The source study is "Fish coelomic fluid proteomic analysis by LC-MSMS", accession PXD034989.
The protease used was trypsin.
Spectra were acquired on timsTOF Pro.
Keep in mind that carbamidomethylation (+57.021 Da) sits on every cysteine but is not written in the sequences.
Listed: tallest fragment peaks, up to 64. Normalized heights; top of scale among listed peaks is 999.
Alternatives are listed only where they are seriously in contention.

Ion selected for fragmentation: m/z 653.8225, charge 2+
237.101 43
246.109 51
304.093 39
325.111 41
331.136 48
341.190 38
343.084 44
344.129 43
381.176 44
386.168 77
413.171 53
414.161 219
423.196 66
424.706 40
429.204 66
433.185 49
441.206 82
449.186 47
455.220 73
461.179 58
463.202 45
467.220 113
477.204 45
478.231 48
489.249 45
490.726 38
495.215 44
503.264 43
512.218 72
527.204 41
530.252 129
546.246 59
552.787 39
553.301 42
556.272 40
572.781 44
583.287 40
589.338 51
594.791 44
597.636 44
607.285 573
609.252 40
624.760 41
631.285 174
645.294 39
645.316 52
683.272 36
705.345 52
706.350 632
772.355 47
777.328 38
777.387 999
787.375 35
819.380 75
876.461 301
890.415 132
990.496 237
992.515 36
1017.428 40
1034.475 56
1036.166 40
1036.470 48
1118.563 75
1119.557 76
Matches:
#1 TSGANVAVSCNVK (prob. 99%)
Modifications: only the fixed ones
Monoisotopic mass: 1305.6347 Da
Explained intensity: 57%
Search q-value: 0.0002
What each peak is: 246.11 -> b(3); 413.17 -> b(5)-H2O; 414.16 -> b(5)-NH3; 461.18 -> internal-VSCN; 530.25 -> b(6); 583.29 -> b(7)-H2O; 594.79 -> y(12)-NH3^2+; 607.29 -> y(5); 645.32 -> p-NH3^2+; 706.35 -> y(6); 777.39 -> y(7); 876.46 -> y(8); 990.50 -> y(9); 1118.56 -> y(11); 1119.56 -> y(11) isotope